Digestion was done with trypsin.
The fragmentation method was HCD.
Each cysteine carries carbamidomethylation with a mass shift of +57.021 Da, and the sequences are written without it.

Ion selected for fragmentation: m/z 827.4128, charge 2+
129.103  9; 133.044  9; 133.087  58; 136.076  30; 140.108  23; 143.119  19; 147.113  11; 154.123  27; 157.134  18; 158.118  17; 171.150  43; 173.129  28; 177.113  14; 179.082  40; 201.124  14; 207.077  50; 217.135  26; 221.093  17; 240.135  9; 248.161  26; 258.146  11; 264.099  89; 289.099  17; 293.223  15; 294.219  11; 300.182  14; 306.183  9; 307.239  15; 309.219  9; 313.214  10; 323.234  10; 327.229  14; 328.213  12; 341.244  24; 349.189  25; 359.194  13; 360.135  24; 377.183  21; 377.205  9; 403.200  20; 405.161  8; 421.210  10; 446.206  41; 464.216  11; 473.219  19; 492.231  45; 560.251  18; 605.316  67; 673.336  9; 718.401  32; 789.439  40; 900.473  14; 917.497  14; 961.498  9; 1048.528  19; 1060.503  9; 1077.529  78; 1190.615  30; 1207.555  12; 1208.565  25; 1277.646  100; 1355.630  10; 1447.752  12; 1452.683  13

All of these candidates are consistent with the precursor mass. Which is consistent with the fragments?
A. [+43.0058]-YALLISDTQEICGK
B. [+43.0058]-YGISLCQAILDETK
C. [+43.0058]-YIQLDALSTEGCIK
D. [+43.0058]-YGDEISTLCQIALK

Best fit: B
The b and y ions that match come to 4 for A, 16 for B, 4 for C and 4 for D.

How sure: highly likely, 90%
Peak assignments: 129.103 [y1-H2O] | 133.044 [immonium C(cam)] | 136.076 [immonium Y] | 147.113 [y1] | 173.129 [int. IS-CO] | 179.082 [a1] | 201.124 [int. IS] | 207.077 [b1] | 240.135 [int. GIS-H2O] | 248.161 [y2] | 258.146 [int. GIS] | 264.099 [b2] | 289.099 [int. CQ] | 349.189 [a3] | 359.194 [y3-H2O] | 360.135 [int. CQA] | 377.183 [b3] | 377.205 [y3] | 446.206 [b4-H2O] | 464.216 [b4] | 473.219 [int. LCQA] | 492.231 [y4] | 605.316 [y5] | 718.401 [y6] | 789.439 [y7] | 900.473 [y8-NH3] | 917.497 [y8] | 1060.503 [y9-NH3] | 1077.529 [y9] | 1190.615 [y10] | 1277.646 [y11] | 1447.752 [y13]